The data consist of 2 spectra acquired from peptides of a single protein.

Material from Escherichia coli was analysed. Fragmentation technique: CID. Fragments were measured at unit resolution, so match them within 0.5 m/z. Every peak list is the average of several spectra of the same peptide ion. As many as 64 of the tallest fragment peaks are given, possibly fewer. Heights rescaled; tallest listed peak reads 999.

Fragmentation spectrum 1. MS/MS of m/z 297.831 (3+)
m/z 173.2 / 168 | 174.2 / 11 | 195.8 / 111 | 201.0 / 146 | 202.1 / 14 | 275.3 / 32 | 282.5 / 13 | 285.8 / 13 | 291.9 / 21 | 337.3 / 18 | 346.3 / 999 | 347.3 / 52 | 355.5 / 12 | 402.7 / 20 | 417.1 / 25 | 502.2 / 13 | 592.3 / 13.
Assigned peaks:
| m/z | ion |
|---|---|
| 173.2 | a2 |
| 195.8 | y3++ |
| 201.0 | b2 |
| 275.3 | y2 |
| 291.9 | parent-H2O+++ |
| 346.3 | y6++ |
| 402.7 | y7++ |
| 502.2 | b5 |
| 592.3 | y5 |
Candidate: SLVSDDKK, probability 0.99

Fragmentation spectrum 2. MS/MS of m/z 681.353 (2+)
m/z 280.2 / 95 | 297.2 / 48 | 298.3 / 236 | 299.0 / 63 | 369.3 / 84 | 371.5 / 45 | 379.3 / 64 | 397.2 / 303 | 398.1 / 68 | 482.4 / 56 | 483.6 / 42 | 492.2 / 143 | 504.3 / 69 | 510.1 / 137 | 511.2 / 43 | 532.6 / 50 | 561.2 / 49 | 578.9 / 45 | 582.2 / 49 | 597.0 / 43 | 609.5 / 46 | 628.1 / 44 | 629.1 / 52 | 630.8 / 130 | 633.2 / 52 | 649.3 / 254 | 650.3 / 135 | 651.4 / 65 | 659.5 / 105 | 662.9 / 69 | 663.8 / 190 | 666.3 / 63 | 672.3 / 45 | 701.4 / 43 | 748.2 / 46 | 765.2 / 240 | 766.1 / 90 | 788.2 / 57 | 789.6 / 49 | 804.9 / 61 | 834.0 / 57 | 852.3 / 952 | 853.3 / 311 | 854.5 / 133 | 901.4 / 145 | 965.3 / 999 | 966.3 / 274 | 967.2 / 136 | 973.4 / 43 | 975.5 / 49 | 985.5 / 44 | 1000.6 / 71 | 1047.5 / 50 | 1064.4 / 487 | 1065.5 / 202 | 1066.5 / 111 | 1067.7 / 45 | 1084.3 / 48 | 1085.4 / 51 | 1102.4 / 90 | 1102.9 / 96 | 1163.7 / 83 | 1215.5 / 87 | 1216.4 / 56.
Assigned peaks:
| m/z | ion |
|---|---|
| 280.2 | b3-H2O |
| 298.3 | b3 |
| 369.3 | a4 |
| 379.3 | b4-H2O |
| 397.2 | b4 |
| 398.1 | b4 isotope |
| 492.2 | b5-H2O |
| 504.3 | y4 |
| 510.1 | b5 |
| 511.2 | b5 isotope |
| 582.2 | y10++ |
| 630.8 | y11++ |
| 633.2 | y5-H2O |
| 672.3 | parent-H2O++ |
| 748.2 | y6-NH3 |
| 765.2 | y6 |
| 766.1 | y6 isotope |
| 852.3 | y7 |
| 853.3 | y7 isotope |
| 965.3 | y8 |
| 966.3 | y8 isotope |
| 973.4 | b9 |
| 1047.5 | y9-NH3 |
| 1064.4 | y9 |
| 1065.5 | y9 isotope |
| 1084.3 | b10-H2O |
| 1085.4 | b10-NH3 |
| 1102.4 | b10 |
| 1163.7 | y10 |
| 1215.5 | b11 |
| 1216.4 | b11 isotope |
Candidate: TPVVISNM[+15.9949]DEIK, probability 0.99

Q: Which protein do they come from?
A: PTS system glucose-specific EIIA component (crr, P69783).

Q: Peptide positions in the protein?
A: SLVSDDKK (9-16), TPVVISNMDEIK (137-148).

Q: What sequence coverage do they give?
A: Coverage 12% (20/169 residues).